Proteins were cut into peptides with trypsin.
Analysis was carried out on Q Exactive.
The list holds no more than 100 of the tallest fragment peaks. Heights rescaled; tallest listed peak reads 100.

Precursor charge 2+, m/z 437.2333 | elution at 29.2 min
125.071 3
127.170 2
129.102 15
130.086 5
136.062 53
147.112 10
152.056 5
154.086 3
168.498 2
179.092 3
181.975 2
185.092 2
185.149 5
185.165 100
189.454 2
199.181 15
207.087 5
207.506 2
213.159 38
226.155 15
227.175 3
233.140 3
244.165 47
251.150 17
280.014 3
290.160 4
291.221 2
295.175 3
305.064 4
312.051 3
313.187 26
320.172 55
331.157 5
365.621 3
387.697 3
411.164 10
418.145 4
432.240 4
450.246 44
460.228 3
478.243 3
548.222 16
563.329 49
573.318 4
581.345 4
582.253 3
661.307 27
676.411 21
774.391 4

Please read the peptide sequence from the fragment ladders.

At charge 2+, a precursor m/z of 437.2333 gives a neutral mass of 872.452 Da.

y-ion ladder, read starting at the C-terminus, from H2O plus a proton (19.018):
y1 147.112: +128.094 = K
y2 244.165: +97.053 = P
y3 411.164: +166.999 = S(+79.97)
y4 548.222: +137.058 = H
y5 661.307: +113.085 = L/I
y6 774.391: +113.084 = L/I
Intact peptide (MH+) less the final y ion: 99.07 = V

Assigned peptide VLLHS[+79.9663]PK, theoretical mass 872.452 Da. Telling L from I takes more than these masses.

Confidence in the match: confident
Labelled peaks:
* 185.165 = a2
* 563.329 = y5-H3PO4
* 244.165 = y2
* 450.246 = y4-H3PO4
* 213.159 = b2
* 661.307 = y5
* 313.187 = y3-H3PO4
* 676.411 = y6-H3PO4
* 251.150 = internal-LH
* 548.222 = y4
* 226.155 = y2-H2O
* 129.102 = y1-H2O
* 199.181 = internal-LL-CO
* 147.112 = y1
* 411.164 = y3
* 331.157 = y5^2+
* 130.086 = y1-NH3
* 418.145 = internal-LHS[+79.9663]
* 774.391 = y6
* 305.064 = internal-HS[+79.9663]
* 227.175 = internal-LL
* 387.697 = y6^2+